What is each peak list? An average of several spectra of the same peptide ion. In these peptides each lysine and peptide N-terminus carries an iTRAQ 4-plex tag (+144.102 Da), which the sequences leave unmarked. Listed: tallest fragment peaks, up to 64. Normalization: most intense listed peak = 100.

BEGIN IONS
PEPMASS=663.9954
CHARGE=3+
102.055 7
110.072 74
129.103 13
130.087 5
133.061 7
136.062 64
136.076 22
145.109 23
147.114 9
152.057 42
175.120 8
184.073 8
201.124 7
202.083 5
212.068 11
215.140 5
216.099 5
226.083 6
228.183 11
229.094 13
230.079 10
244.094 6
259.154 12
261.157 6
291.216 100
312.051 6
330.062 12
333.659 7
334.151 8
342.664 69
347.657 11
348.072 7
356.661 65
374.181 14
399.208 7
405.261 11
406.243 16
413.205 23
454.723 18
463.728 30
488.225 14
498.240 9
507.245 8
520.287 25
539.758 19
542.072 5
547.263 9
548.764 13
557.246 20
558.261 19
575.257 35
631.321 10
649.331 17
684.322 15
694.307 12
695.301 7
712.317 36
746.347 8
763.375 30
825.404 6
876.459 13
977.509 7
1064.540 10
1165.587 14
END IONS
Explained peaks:
* 291.216 = y1 +K
* 406.243 = y2 +D
* 520.287 = y3 +N
* 649.331 = y4 +E
* 763.375 = y5 +N
* 876.459 = y6 +L
* 977.509 = y7 +T
* 1064.540 = y8 +S
* 1165.587 = y9 +T
* 259.154 = b1 +N
* 374.181 = b2 +D
* 488.225 = b3 +N
* 575.257 = b4 +S
* 712.317 = b5 +H
* 356.661 = b5^2
* 825.404 = b6 +I
* 413.205 = b6^2
* 463.728 = b7^2 +T
* 507.245 = b8^2 +S
* 631.321 = y4-H2O
* 746.347 = y5-NH3
* 557.246 = b4-H2O
* 694.307 = b5-H2O
* 347.657 = b5-H2O^2
* 454.723 = b7-H2O^2
* 498.240 = b8-H2O^2
* 548.764 = b9-H2O^2
* 547.263 = a4
* 684.322 = a5
* 184.073 = NS-H2O internal
* 202.083 = NS internal
* 215.140 = IT internal
* 216.099 = NE-CO internal
* 226.083 = NE-H2O internal
* 230.079 = DN internal
* 244.094 = NE internal
* 102.055 = immonium E
* 110.072 = immonium H
* 145.109 = tag ion
* 695.301 = b5-H2O iso1
Putative peptide: NDNSHITSTLNENDK [0.99]
Modifications: only the fixed ones; Intensity explained: 66%; Bond coverage: 14 of 14

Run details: The sample derives from Plasmodium falciparum. Fragmentation used: HCD.